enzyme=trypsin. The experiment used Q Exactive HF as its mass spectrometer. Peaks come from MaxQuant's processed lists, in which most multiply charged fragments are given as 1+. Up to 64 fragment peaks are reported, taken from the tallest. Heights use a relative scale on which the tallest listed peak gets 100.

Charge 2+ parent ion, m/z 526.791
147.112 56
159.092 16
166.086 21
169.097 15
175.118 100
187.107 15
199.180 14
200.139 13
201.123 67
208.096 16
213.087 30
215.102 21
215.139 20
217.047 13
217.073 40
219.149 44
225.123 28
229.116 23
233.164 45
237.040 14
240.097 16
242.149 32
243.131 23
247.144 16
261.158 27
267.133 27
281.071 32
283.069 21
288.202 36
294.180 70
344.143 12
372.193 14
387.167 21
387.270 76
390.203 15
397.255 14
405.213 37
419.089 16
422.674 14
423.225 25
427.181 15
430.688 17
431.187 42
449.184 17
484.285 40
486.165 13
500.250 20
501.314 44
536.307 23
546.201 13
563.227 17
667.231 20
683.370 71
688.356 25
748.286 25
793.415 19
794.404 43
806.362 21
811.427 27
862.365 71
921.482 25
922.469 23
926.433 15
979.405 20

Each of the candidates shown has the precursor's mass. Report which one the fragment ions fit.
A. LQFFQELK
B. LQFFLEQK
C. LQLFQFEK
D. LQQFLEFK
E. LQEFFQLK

Which one? D, LQQFLEFK. Looking at matched b and y ions, we get 3 for A, 3 for B, 4 for C, 7 for D and 3 for E.

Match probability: 99%
Fragment annotation: y1 (147.112); y2 (294.180); y3 (423.225); y4 (536.307); y5 (683.370); y6 (811.427); b2 (242.149); y3-H2O (405.213); y6-H2O (793.415); y6-NH3 (794.404); y7-H2O (921.482); y7-NH3 (922.469); b2-NH3 (225.123); b4-NH3 (500.250); FLE-H2O internal (372.193); FLE internal (390.203)